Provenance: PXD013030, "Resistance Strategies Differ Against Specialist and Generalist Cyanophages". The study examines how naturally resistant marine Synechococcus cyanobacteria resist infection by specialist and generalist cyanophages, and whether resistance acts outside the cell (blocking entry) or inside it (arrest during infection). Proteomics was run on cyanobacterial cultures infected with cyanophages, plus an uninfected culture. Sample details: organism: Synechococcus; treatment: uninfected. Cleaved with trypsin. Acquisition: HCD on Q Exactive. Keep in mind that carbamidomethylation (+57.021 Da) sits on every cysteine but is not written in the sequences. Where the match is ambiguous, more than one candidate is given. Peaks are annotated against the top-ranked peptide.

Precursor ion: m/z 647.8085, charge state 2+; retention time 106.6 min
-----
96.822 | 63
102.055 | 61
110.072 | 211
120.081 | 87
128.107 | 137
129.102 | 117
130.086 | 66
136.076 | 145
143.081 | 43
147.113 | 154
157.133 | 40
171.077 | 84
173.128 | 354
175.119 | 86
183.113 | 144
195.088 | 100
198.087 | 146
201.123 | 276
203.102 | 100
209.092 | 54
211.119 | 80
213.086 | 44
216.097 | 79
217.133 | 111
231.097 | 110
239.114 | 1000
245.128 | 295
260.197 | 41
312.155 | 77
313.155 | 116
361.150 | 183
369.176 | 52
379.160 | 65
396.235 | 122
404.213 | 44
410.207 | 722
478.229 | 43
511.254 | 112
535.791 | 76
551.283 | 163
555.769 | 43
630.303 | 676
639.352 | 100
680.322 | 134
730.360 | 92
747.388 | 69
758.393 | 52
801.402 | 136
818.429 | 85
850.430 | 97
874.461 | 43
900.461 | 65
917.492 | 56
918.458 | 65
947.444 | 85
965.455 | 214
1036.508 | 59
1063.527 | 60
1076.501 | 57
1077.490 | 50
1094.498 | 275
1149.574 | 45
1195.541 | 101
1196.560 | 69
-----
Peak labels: y1 +K at 147.11, y3 +QE at 404.21, y4 +F at 551.28, y5 +E at 680.32, y7 +GL at 850.43, y8 +S(fo) at 965.46, y9 +E at 1094.50, y10 +T at 1195.54, b2 +VT at 201.12, y1-H2O at 129.10, y1-NH3 at 130.09, y8-H2O at 947.44, b2-H2O at 183.11, b3-H2O at 312.16, a2 at 173.13, Imm-E at 102.06, Imm-F at 120.08
ID: VTES(fo)GLEFQEK
Probability correct: 0.90
Other possibilities: none in contention
Mass error: -5.0 ppm | Explained intensity: 28% | Bond coverage: 8 of 10 | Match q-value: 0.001 | Measured neutral mass: 1293.602 Da | Residues the ladder does not order: G5-L6, Q9-E10